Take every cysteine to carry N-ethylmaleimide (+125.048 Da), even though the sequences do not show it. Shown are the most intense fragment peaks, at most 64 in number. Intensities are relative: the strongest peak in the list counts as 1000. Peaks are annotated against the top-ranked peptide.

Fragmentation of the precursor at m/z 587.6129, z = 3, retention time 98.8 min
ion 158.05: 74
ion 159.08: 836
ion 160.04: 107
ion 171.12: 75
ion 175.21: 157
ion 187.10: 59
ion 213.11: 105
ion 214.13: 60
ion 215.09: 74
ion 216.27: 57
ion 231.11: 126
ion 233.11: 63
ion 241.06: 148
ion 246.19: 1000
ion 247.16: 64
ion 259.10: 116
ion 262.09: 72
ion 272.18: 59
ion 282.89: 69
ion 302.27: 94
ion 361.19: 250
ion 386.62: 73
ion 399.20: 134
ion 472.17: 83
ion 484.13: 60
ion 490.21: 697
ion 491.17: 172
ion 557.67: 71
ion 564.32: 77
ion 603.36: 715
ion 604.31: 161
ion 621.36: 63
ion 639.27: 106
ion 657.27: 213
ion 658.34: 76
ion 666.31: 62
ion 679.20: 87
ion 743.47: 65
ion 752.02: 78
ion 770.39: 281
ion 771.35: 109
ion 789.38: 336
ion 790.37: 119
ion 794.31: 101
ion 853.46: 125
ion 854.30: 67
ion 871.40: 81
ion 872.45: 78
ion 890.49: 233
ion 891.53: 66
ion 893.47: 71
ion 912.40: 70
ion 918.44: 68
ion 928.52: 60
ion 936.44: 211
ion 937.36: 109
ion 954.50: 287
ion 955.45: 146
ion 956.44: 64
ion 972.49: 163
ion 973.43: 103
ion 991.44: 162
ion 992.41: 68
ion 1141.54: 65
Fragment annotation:
m/z 175.21: y1 +R
m/z 246.19: y2 +A
m/z 361.19: y3 +D
m/z 490.21: y4 +E
m/z 603.36: y5 +L
m/z 302.27: y5(2+)
m/z 789.38: y6 +W
m/z 890.49: y7 +T
m/z 991.44: y8 +T
m/z 621.36: y10(2+) +HL
m/z 752.02: y12(2+) +FN
m/z 158.05: b1 +[Acetyl]-D
m/z 259.10: b2 +T
m/z 657.27: b5 +FNH
m/z 770.39: b6 +L
m/z 871.40: b7 +T
m/z 972.49: b8 +T
m/z 472.17: y4-H2O
m/z 241.06: b2-H2O
m/z 639.27: b5-H2O
m/z 954.50: b8-H2O
m/z 1141.54: b9-NH3
m/z 231.11: a2
m/z 159.08: imm W
m/z 491.17: y4+i
m/z 604.31: y5+i
m/z 658.34: b5+i
m/z 790.37: y6+i
m/z 891.53: y7+i
m/z 955.45: b8-H2O+i
m/z 973.43: b8+i
m/z 992.41: y8+i
Best candidate: [Acetyl]-DTFNHLTTWLEDAR, moderate

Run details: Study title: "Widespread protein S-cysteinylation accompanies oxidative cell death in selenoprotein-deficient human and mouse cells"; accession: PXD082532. The study's record names Homo sapiens and Mus musculus. Sample conditions: extract: in-gel tryptic digest. The protease used was trypsin. Precursors were fragmented using HCD; instrument: Orbitrap Fusion Lumos. MS2 resolution: low (0.5 m/z tolerance).